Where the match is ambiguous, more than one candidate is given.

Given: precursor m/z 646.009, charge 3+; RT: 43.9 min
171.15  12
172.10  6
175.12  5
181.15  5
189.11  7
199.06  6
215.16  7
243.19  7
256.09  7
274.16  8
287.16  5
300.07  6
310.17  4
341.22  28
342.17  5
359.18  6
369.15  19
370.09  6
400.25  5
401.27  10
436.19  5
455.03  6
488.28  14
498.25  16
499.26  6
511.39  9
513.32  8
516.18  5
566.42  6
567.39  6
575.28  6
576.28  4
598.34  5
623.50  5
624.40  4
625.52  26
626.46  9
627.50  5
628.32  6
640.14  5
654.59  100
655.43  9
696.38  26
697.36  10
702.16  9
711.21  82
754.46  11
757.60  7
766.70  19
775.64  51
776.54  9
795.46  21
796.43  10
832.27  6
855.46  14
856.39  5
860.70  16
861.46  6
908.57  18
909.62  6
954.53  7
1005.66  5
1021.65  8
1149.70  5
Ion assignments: {"y1": 175.12, "a2": 189.11, "b2-18": 199.06, "b3-18": 256.09, "b3": 274.16, "y2-17": 287.16, "y9(3+)": 341.22, "b4-18": 369.15, "b4-18 13C": 370.09, "y3": 401.27, "y4": 488.28, "b5-18": 498.25, "b5-18 13C": 499.26, "y9(2+)": 511.39, "b5": 516.18, "y10(2+)": 575.28, "y12(2+)": 654.59, "y6": 696.38, "y6 13C": 697.36, "y13-18(2+)": 702.16, "y13(2+)": 711.21, "y14-18(2+)": 766.70, "y14(2+)": 775.64, "y7": 795.46, "y7 13C": 796.43, "y16(2+)": 860.70, "y8": 908.57, "y8 13C": 909.62, "y9": 1021.65, "y10": 1149.70}
Sequence: ESGLEIGTQLLVAHSPER
How sure: 0.99
Elemental formula: C83H138N24O29
Monoisotopic mass: 1935.0062 Da
Source protein: Nucleotide sugar dehydrogenase (Ccel_2929, B8I8C3)
Location: 140-157
Taxon: Ruminiclostridium cellulolyticum
Observed mass: 1935.005 Da

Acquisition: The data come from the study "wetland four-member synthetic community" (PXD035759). Experimental condition: organism: Ruminiclostridium cellulolyticum + Desulfovibrio vulgaris + Methanospirillum hungatei + Methanosaeta concilii; strain: H10 + Hildenborough + JF-1 + GP6; material: cells (quad-culture cell pellet); medium: modified VM medium with 10 g/L cellulose. Protease: trypsin. MS instrument: LTQ Orbitrap Elite | fragmentation: HCD. Fragments were measured at unit resolution, so match them within 0.5 m/z.